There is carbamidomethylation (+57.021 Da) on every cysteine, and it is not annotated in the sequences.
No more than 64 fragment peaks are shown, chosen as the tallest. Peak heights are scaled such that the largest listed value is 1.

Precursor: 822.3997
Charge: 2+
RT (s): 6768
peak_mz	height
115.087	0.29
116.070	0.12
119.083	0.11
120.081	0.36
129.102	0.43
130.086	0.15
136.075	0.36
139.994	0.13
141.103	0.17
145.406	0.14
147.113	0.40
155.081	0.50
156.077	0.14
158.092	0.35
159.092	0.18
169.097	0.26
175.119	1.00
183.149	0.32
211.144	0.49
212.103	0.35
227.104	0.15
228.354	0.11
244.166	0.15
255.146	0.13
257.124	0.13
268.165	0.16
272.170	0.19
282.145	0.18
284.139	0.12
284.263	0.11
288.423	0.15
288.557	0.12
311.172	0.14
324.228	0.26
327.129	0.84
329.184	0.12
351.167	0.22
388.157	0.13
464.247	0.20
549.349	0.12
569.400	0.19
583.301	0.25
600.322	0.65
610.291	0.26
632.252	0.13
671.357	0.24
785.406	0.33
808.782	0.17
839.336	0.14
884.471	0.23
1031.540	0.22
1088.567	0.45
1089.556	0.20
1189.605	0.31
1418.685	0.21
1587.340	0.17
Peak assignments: 175.119 y1 +R, 600.322 y5, 671.357 y6 +A, 785.406 y7 +N, 884.471 y8 +V, 1031.540 y9 +F, 1088.567 y10 +G, 1189.605 y11 +T, 1418.685 y14 +GGD, 158.092 y1-NH3, 583.301 y5-NH3, 212.103 internal PGG, 327.129 internal PGGD, 120.081 imm F, 159.092 imm W
Proposed peptide: GAPGGDTGFVNAPWAAR
Confidence: 99%
Molecular formula: C73H106N22O22
Calculated mass: 1642.7852 Da
Matched intensity: 42%
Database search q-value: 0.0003
Species: Chlamydomonas reinhardtii
Residues whose order the peaks leave open: G1-P3, G4-D6, P13-A16

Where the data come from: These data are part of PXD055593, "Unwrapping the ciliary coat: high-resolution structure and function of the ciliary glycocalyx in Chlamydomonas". Sample: Chlamydomonas reinhardtii. Conditions of this sample: strain: M32; genotype: wild type; material: isolated cilia. Protease for the digest: trypsin. Which instrument and fragmentation? Q Exactive HF and HCD.